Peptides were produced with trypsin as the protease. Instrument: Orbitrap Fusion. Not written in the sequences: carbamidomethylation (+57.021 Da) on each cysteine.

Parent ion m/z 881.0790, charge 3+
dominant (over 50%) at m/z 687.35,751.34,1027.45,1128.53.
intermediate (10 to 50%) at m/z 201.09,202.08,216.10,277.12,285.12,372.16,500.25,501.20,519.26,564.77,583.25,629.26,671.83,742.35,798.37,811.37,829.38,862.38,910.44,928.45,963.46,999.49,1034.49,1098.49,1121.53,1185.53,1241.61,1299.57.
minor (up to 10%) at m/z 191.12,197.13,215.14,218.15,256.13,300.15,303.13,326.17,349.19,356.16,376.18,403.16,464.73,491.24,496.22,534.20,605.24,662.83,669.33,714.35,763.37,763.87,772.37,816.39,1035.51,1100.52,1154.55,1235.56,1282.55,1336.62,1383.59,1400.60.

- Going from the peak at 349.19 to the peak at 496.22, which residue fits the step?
  A difference of 147.03 is observed; it matches methionine (M) with oxidation, residue mass 147.04.

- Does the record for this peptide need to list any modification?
  Yes. Modification entry: oxidation on M21.

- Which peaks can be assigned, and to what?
  218.15 y2+ | 349.19 y3+ | 496.22 y4+ | 583.25 y5+ | 751.34 y7+ | 376.18 y7++ | 1027.45 y9+ | 1098.49 y10+ | 1185.53 y11+ | 1299.57 y12+ | 1400.60 y13+ | 372.16 b3+ | 501.20 b4+ | 629.26 b5+ | 742.35 b6+ | 829.38 b7+ | 928.45 b8+ | 464.73 b8++ | 999.49 b9+ | 500.25 b9++ | 1128.53 b10+ | 564.77 b10++ | 1241.61 b11+ | 671.83 b12++ | 772.37 b14++ | 519.26 y5-CH4SO+ | 687.35 y7-CH4SO+ | 816.39 y8-CH4SO+ | 862.38 y8-H2O+ | 963.46 y9-CH4SO+ | 1034.49 y10-CH4SO+ | 1121.53 y11-CH4SO+ | 1235.56 y12-CH4SO+ | 1282.55 y12-NH3+ | 1336.62 y13-CH4SO+ | 1383.59 y13-NH3+ | 811.37 b7-H2O+ | 910.44 b8-H2O+ | 491.24 b9-H2O++ | 662.83 b12-H2O++ | 763.37 b14-H2O++ | 714.35 a6+ | 197.13 IT-H2O internal | 201.09 AE internal | 202.08 NS internal | 215.14 IT internal | 216.10 TN internal | 256.13 PAS internal | 277.12 FE internal | 285.12 TNS-H2O internal | 300.15 VAE internal | 303.13 TNS internal | 403.16 PASM[Oxidation] internal | 534.20 PASM[Oxidation]M internal | 605.24 PASM[Oxidation]MA internal | 763.87 b14-H2O++ M+1

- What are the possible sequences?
  1) AYHEQLSVAEITNSAFEPASM[Oxidation]MAK	0.85
2) AYHEQLSVAEITNSAFEPASMM[Oxidation]AK	0.10
The peaks do not settle the modification site.

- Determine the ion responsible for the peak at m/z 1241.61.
  The ion b11+ gives the peak at m/z 1241.61; it corresponds to the first 11 residues (AYHEQLSVAEI), charge 1+.

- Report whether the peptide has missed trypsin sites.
  None.